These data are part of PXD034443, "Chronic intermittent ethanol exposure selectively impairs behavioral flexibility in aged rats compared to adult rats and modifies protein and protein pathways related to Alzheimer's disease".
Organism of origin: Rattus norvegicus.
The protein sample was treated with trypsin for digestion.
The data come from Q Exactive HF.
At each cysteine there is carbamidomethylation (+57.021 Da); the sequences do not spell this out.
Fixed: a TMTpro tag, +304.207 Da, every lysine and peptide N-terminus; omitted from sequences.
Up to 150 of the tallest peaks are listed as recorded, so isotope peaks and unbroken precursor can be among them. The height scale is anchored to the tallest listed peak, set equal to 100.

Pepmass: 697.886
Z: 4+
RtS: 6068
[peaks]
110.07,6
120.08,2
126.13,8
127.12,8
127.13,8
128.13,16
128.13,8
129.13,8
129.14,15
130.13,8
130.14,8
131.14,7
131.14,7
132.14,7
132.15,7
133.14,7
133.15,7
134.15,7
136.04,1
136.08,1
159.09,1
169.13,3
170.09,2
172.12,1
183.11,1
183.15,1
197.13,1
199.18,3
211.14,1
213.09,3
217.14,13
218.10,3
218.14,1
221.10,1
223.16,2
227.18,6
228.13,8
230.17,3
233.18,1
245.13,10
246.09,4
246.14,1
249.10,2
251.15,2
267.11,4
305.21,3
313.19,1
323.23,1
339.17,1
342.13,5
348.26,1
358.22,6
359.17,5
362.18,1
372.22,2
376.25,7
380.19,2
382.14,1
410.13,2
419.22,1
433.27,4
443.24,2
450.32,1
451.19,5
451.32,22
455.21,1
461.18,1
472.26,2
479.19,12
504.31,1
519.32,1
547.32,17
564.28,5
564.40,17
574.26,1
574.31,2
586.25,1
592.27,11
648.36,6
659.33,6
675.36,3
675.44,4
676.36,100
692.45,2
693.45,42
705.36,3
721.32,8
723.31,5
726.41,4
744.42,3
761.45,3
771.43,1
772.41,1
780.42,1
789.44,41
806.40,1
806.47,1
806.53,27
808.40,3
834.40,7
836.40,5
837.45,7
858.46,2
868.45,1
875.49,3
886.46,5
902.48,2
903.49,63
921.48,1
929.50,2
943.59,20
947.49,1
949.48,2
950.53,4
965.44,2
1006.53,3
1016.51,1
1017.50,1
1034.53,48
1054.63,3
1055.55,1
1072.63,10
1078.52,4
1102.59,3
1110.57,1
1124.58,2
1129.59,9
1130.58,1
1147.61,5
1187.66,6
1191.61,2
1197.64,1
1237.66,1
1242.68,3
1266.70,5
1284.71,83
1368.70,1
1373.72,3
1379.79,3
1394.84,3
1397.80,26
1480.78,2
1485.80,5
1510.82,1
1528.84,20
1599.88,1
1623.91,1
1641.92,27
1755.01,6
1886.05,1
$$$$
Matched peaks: 451.32: y1, 564.40: y2, 693.45: y3, 806.53: y4, 943.59: y5, 1072.63: y6, 358.22: y6+++, 1187.66: y7, 1284.71: y8, 1397.80: y9, 1528.84: y10, 1641.92: y11, 1755.01: y12, 1886.05: y13, 376.25: b1, 433.27: b2, 547.32: b3, 676.36: b4, 789.44: b5, 903.49: b6, 1034.53: b7, 1147.61: b8, 675.44: y3-H2O, 1054.63: y6-H2O, 1266.70: y8-H2O, 1379.79: y9-H2O, 1510.82: y10-H2O, 1623.91: y11-H2O, 659.33: b4-NH3, 771.43: b5-H2O, 772.41: b5-NH3, 886.46: b6-NH3, 1016.51: b7-H2O, 1129.59: b8-H2O, 1242.68: b9-H2O, 1373.72: b10-H2O, 348.26: a1, 519.32: a3, 648.36: a4, 761.45: a5, 875.49: a6, 1006.53: a7, 183.15: internal-LP-CO, 199.18: internal-II-CO, 211.14: internal-LP, 213.09: internal-PD, 217.14: internal-MI-CO, 218.10: internal-NM-CO, 223.16: internal-HI-CO, 227.18: internal-II, 228.13: internal-LN, 245.13: internal-MI, 246.09: internal-NM, 249.10: internal-EH-H2O, 251.15: internal-HI, 267.11: internal-EH, 342.13: internal-PDE, 359.17: internal-LNM, 362.18: internal-EHI-H2O, 380.19: internal-EHI, 382.14: internal-DEH, 455.21: internal-LPDE, 472.26: internal-LNMI, 479.19: internal-PDEH, 592.27: internal-PDEHI, 721.32: internal-PDEHIE, 110.07: immonium H, 305.21: intact tag, 126.13: reporter ion, 127.12: reporter ion, 127.13: reporter ion, 128.13: reporter ion, 128.13: reporter ion, 129.13: reporter ion, 129.14: reporter ion, 130.13: reporter ion, 130.14: reporter ion, 131.14: reporter ion, 131.14: reporter ion, 132.14: reporter ion, 132.15: reporter ion, 133.14: reporter ion, 133.15: reporter ion, 134.15: reporter ion, 218.14: internal-MI-CO isotope, 246.14: internal-MI isotope, 1130.58: b8-H2O isotope
Match: AGNELNMIIMLPDEHIELK (prob. 0.99)
Modifications: only the fixed ones; Intensity explained: 87%; Cleavage: one end was not made by the enzyme; Residues the ladder does not order: none